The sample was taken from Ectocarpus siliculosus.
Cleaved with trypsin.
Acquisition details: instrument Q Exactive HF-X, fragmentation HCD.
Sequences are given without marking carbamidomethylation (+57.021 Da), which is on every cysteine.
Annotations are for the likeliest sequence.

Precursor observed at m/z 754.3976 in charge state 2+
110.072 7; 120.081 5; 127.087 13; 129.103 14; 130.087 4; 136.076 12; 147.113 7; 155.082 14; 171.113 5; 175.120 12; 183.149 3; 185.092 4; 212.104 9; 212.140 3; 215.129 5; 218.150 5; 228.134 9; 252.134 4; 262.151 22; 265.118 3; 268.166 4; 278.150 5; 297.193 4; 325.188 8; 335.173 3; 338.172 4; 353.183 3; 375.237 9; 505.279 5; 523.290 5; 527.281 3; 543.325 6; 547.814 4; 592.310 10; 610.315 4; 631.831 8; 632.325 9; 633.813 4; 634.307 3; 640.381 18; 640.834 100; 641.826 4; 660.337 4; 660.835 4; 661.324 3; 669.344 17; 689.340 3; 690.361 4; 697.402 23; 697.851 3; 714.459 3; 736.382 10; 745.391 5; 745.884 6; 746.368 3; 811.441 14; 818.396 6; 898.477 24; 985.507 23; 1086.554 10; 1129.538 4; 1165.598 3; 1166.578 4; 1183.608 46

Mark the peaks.
mz,ion
175.120,y1
262.151,y2
375.237,y3
543.325,y5
640.381,y6
697.402,y7
811.441,y8
898.477,y9
985.507,y10
1086.554,y11
1183.608,y12
592.310,y12++
640.834,y13++
669.344,y14++
697.851,y15++
171.113,b2
228.134,b3
325.188,b4
523.290,b6
610.315,b7
1165.598,y12-H2O
1166.578,y12-NH3
631.831,y13-H2O++
632.325,y13-NH3++
660.337,y14-H2O++
660.835,y14-NH3++
689.340,y15-NH3++
505.279,b6-H2O
297.193,a4
745.391,precursor-H2O++
745.884,precursor-NH3++
127.087,int GP-CO
155.082,int GP
212.104,int GGP
252.134,int GPP
353.183,int GPPT

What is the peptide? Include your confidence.
LGGPPTSSNGPPAISR
Certainty: 0.99